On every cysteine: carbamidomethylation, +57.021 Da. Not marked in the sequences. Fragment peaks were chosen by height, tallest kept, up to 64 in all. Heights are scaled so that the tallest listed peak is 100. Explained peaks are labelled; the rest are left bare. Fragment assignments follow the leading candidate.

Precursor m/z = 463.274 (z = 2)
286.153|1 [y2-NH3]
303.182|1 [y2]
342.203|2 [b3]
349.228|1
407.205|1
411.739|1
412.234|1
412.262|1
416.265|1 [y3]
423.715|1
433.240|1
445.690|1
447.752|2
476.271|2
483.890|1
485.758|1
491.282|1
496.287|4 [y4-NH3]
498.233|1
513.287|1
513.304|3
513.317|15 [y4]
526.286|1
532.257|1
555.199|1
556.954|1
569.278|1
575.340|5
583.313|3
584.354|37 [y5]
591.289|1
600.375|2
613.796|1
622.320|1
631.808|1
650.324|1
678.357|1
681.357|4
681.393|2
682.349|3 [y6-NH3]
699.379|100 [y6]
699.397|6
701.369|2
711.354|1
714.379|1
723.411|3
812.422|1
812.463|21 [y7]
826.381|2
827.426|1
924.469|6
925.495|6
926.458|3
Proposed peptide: IIDAPLQR 99%
PTMs: none
Formula: C41H72N12O12
Calculated mass: 924.5393 Da
Share of listed intensity explained: 69%
Cleavages seen: 6 of 7

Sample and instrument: Sample from Chryseobacterium nematophagum. Sample conditions: material: culture supernatant (secreted proteins); time: overnight culture; extract: TCA precipitation. Proteins were cut into peptides with trypsin. Spectra were acquired on timsTOF HT.